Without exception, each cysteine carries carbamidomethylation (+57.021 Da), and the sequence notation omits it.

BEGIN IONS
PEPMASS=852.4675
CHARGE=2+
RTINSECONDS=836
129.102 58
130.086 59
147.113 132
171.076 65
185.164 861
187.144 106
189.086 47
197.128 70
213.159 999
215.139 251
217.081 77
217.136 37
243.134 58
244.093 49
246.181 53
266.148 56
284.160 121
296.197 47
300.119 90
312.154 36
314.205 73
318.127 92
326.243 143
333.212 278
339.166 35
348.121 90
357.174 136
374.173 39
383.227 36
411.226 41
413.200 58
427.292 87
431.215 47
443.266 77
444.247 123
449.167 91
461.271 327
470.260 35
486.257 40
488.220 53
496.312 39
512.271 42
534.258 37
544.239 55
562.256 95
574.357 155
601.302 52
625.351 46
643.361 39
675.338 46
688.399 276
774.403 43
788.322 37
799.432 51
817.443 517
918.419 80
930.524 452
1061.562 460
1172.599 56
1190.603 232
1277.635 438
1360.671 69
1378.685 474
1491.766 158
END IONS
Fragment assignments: y1 +K at 147.113, y2 +V at 246.181, y3 +S at 333.212, y4 +Q at 461.271, y5 +I at 574.357, y6 +N at 688.399, y7 +E at 817.443, y8 +I at 930.524, y9 +M at 1061.562, y10 +E at 1190.603, y11 +S at 1277.635, y12 +T at 1378.685, y13 +I at 1491.766, b2 +LV at 213.159, b3 +I at 326.243, b4 +T at 427.292, b6 +SE at 643.361, b7 +M at 774.403, y1-18 at 129.102, y1-17 at 130.086, y4-18 at 443.266, y4-17 at 444.247, y7-18 at 799.432, y10-18 at 1172.599, y12-18 at 1360.671, b5-18 at 496.312, b6-18 at 625.351, a2 at 185.164, int TS-18 at 171.076, int IT-28 at 187.144, int TS at 189.086, int IT-18 at 197.128, int IT at 215.139, int SE at 217.081, int IE at 243.134, int EN at 244.093, int VIT-18 at 296.197, int TSE-18 at 300.119, int VIT at 314.205, int TSE at 318.127, int IEN-18 at 339.166, int SEM at 348.121, int IEN at 357.174, int EMI at 374.173, int ITSE at 431.215, int TSEM at 449.167, int IENI at 470.260, int MIEN at 488.220
Possible identities: {"LVITSEMIENIQSVK": "high"}
Modifications: none; Monoisotopic mass: 1702.9175 Da; Explained intensity: 90%; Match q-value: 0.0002; Observed mass: 1702.920 Da

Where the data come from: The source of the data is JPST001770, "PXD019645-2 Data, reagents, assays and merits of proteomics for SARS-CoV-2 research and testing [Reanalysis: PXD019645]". Protein digestion was performed with trypsin. These spectra were measured on Orbitrap Fusion Lumos.